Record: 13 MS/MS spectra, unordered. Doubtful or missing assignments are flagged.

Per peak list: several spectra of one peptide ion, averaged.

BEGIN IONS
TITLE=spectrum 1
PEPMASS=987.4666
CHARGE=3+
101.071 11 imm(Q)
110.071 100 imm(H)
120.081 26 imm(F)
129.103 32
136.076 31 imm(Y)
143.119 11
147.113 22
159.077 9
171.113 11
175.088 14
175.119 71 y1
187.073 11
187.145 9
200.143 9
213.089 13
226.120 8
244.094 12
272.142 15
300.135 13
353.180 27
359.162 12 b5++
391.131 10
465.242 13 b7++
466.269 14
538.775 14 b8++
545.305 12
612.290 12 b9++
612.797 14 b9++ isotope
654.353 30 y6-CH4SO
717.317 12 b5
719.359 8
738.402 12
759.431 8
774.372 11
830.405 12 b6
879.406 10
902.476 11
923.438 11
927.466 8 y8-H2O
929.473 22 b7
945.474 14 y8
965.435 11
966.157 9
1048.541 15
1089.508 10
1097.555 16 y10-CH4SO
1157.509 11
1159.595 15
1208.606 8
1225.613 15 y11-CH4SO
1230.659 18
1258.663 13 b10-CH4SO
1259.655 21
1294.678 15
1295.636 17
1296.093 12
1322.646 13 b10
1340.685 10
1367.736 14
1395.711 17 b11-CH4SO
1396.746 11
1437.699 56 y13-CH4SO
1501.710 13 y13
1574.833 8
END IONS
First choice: MRHYEIVFM[Oxidation]VHPDQSEQVPGM[Oxidation]IER (90%)
Formula: C128H198N36O39S3

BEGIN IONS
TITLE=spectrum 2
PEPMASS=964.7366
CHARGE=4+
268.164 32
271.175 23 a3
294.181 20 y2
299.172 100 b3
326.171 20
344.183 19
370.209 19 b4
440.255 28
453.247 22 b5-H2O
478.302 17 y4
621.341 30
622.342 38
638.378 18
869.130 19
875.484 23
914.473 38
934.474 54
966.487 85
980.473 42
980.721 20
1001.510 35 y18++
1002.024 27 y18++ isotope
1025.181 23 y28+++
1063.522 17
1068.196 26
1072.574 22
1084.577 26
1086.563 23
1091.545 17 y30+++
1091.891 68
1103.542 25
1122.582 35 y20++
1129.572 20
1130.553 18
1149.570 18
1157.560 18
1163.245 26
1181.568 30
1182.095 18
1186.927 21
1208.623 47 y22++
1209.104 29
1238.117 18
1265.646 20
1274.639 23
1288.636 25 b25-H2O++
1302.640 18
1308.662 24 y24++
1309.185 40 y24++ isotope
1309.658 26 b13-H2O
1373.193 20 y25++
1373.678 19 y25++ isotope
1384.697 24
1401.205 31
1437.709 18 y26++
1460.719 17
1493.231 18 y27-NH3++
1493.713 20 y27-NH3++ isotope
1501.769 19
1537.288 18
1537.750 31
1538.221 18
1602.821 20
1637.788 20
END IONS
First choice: NALATIAQAQEESLGDNKPADDLLN[Deamidated]LEGVDRDLAFK (85%)
Formula: C165H267N45O61

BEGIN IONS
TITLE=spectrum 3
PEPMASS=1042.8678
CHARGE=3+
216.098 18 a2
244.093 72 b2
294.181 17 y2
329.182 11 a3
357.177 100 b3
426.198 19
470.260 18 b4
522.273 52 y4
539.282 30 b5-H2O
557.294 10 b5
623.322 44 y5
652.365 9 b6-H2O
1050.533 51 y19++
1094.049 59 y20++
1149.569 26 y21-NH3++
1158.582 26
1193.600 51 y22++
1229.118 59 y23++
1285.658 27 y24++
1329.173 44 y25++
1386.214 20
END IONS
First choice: NELLSLAAQSPNQVTGVRPNGLEDTPMFK (90%)
Formula: C135H220N38O45S

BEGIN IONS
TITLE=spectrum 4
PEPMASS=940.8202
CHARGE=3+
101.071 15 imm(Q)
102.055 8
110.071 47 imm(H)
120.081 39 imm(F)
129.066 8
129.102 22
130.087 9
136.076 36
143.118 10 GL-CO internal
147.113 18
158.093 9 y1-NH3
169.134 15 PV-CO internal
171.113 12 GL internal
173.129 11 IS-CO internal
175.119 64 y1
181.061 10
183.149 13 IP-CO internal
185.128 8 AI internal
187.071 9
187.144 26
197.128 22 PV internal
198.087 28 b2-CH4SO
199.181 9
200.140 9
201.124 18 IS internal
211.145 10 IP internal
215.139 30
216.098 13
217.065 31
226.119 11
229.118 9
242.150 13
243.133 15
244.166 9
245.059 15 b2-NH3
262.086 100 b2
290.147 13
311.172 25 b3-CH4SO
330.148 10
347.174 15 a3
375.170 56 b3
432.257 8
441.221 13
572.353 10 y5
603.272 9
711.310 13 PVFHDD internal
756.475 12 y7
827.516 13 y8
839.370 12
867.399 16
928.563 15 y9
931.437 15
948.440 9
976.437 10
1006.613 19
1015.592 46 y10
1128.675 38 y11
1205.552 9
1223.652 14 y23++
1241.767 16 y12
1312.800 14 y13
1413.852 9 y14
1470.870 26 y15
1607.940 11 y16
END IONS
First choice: M[Oxidation]NIPVFHDDQHGTAIISTAAILNGLR (99%)
Formula: C123H198N36O38S

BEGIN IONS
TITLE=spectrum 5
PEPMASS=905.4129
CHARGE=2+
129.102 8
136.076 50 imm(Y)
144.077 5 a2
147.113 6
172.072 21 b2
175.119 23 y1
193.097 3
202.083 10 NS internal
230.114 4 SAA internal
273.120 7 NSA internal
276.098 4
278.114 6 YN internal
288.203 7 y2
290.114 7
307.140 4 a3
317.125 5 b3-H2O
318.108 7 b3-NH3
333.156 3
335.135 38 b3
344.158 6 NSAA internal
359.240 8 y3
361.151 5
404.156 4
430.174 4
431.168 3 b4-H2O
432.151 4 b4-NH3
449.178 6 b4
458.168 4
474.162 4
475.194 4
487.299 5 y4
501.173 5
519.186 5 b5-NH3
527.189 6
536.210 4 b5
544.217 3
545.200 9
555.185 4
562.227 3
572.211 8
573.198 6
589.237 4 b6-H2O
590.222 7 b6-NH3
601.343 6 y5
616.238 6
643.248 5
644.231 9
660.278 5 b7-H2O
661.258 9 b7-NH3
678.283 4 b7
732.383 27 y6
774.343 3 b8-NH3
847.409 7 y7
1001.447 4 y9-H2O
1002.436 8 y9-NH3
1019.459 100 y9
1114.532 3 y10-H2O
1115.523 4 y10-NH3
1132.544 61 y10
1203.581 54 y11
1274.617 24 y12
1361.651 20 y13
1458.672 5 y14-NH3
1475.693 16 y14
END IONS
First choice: NGYNSAALN[Deamidated]GDMNQALR (99%)
Formula: C73H116N24O28S

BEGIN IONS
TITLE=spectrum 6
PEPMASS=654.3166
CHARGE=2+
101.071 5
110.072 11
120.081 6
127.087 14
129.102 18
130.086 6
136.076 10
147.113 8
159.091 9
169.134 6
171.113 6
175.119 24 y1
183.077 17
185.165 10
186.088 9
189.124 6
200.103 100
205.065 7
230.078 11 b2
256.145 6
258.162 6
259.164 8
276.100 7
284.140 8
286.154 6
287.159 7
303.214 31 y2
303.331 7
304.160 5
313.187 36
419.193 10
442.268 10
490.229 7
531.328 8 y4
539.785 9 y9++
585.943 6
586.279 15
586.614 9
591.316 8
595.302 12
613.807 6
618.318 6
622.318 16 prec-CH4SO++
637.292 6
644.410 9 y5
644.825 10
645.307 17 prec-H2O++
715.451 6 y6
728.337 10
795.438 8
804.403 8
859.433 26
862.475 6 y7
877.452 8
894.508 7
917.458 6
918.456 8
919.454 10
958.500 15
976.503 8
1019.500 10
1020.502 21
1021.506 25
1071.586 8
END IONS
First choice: NDTDM[Oxidation]AIIDKR (99%)
Formula: C52H90N16O21S

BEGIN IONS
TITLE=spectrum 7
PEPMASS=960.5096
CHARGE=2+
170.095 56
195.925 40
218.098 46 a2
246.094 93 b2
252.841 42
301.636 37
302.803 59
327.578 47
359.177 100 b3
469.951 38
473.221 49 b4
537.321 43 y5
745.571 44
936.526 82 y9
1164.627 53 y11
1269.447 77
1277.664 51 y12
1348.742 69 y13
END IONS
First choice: NMINVALNNGTLQHPVKG (90%)
Formula: C82H138N26O25S

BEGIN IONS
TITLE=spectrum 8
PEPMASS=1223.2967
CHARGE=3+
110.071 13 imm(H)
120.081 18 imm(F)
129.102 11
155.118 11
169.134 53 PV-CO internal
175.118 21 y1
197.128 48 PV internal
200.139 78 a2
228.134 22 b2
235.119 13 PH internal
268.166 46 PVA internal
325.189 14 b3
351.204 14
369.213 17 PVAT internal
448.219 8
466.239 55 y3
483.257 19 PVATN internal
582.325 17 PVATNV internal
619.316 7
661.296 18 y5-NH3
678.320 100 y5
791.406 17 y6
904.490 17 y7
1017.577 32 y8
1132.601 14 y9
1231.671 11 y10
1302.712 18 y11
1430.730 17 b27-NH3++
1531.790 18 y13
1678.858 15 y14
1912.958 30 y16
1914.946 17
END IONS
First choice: NIPVATNVATADFIIQSPHFNDAVDILIPDYQR (90%)
Formula: C166H255N43O51

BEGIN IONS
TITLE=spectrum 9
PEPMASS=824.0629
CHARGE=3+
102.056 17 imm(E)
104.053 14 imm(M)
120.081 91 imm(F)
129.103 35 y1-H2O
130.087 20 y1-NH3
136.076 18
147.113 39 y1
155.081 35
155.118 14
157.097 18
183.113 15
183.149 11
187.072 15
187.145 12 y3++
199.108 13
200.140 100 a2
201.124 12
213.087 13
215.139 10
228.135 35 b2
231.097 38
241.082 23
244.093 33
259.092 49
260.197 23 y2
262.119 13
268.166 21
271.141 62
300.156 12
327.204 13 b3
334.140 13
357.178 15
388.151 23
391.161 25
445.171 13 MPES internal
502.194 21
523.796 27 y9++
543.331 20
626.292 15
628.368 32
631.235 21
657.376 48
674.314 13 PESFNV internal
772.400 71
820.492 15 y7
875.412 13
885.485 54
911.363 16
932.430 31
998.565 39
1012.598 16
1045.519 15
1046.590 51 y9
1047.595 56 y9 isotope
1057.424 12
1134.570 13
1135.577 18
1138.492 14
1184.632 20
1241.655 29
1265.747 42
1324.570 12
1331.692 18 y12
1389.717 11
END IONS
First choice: NIVDGN[Deamidated]HQMEPGMPESFNVLLK (90%)
Formula: C107H168N28O35S2

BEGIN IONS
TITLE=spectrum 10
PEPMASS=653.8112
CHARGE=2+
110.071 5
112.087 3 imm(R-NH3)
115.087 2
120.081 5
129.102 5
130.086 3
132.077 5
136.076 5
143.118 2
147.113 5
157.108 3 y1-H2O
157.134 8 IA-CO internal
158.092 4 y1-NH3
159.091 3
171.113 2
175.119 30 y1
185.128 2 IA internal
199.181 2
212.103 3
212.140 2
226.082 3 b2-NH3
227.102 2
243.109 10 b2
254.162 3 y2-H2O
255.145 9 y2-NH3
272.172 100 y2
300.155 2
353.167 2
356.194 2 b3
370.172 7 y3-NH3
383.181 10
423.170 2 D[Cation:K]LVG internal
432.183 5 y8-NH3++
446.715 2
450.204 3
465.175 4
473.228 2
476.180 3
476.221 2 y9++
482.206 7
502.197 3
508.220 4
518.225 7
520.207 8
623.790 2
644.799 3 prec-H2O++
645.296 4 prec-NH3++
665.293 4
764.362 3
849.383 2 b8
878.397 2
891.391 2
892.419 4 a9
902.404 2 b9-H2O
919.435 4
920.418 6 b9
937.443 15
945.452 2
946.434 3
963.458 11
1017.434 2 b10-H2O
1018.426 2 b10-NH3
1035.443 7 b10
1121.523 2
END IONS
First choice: NQIADLVGADPR with a potassium ion in place of a proton (+37.956 Da) (unlocalised) (99%)

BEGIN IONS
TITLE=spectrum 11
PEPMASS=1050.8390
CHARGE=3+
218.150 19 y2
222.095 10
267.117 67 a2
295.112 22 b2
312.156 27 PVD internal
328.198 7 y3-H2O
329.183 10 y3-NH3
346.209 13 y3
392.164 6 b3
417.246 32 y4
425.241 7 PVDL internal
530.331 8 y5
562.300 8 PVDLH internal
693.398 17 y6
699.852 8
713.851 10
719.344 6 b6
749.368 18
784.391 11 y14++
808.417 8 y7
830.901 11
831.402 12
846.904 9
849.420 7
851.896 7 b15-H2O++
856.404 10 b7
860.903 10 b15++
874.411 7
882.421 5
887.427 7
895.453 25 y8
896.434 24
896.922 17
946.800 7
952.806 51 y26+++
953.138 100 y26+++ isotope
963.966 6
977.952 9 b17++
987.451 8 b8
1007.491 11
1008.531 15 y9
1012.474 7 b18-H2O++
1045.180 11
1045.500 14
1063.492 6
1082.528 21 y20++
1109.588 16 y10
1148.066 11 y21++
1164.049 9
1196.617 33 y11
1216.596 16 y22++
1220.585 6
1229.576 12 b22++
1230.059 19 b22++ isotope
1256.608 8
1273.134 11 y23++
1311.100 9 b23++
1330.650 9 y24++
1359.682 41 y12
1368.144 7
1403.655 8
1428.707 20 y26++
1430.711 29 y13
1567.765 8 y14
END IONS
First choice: MYPVDLHMHTVASTHAYSTLSDYIAQAK (99%)
Formula: C140H212N36O43S2

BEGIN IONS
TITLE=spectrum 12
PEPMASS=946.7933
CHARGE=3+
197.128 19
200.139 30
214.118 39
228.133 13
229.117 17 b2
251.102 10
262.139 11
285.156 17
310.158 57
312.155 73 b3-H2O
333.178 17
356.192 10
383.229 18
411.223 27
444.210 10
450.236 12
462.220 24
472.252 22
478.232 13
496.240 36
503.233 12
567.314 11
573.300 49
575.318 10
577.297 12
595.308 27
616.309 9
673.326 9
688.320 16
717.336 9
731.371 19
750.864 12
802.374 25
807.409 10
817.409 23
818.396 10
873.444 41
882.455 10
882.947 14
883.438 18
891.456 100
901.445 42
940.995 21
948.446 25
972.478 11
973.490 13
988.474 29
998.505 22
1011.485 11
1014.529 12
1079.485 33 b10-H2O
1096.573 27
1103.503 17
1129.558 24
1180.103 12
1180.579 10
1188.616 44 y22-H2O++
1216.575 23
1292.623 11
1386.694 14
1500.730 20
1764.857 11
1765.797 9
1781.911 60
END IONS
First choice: N[Deamidated]LTDYGAFVDLGGVDGLLHITDM[Oxidation]AWK (60%)

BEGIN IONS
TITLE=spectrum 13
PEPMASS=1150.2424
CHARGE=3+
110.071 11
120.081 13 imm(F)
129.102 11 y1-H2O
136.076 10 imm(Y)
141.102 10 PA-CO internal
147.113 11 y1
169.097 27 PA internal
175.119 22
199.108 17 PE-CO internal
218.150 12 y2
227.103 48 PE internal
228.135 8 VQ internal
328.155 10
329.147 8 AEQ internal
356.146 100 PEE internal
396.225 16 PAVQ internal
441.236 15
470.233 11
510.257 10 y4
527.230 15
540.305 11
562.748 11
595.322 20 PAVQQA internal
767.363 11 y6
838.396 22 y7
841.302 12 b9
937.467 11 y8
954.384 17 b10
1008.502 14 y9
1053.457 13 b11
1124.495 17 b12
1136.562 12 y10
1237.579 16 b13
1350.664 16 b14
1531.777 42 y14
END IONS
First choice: M[Oxidation]TGGGFGGC[Carbamidomethyl]IVALIPEELVPAVQQAVAEQYEAK (90%)
Formula: C152H242N38O49S2

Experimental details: The sample material stems from Escherichia coli. Fragmentation: HCD.